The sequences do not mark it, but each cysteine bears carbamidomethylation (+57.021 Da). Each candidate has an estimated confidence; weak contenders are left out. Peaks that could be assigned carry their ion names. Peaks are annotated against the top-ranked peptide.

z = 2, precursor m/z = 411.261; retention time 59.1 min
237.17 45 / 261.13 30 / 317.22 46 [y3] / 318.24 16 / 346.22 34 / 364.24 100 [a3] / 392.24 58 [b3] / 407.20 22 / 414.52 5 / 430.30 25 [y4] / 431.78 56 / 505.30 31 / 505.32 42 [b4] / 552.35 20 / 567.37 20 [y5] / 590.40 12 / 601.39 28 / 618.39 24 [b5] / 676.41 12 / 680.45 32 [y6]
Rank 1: (fo)-ILHLLGK (0.80)

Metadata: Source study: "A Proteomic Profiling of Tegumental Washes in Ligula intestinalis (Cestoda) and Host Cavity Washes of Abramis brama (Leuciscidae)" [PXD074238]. Recorded for this sample: extract: PBS wash with protease inhibitors. The digesting enzyme was trypsin. Analysis was carried out on timsTOF Pro.